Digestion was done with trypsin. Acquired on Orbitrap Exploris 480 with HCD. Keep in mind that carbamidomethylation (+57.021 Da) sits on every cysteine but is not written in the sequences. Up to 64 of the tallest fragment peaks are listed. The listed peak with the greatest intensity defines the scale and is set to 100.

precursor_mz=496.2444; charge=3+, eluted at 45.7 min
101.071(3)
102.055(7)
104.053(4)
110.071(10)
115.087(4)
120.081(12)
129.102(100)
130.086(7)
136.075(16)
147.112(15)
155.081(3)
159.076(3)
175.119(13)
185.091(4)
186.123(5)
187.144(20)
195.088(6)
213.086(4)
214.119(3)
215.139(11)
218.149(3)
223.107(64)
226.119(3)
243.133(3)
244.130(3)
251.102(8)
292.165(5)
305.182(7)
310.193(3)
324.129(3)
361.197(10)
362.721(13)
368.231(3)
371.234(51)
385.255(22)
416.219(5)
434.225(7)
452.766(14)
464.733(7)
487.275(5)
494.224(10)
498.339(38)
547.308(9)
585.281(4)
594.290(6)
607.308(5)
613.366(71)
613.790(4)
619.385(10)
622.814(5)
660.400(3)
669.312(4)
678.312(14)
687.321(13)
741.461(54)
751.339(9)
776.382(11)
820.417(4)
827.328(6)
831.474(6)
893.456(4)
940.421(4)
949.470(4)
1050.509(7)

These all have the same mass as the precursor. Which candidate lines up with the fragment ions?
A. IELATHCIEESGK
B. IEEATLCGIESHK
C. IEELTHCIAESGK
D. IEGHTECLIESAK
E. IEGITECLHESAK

Candidate D. Matches (b and y ions) = 3 for A, 3 for B, 3 for C, 14 for D and 7 for E.

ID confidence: almost certain
Ion assignments: 102.055 is imm E, 110.071 is imm H, 129.102 is y1-H2O, 130.086 is y1-NH3, 147.112 is y1, 215.139 is a2, 218.149 is y2, 243.133 is b2, 305.182 is y3, 416.219 is y4-H2O, 434.225 is y4, 547.308 is y5, 585.281 is y10-H2O²⁺, 594.290 is y10²⁺, 613.790 is y11-H2O²⁺, 660.400 is y6, 678.312 is y12-H2O²⁺, 687.321 is y12²⁺, 820.417 is y7, 827.328 is b7, 940.421 is b8, 949.470 is y8, 1050.509 is y9
Probably mixed in: SYKDLPLR (2+), giving 175.119 is y1, 251.102 is b2, 385.255 is y3, 494.224 is b4, 498.339 is y4, 607.308 is b5, 613.366 is y5, 741.461 is y6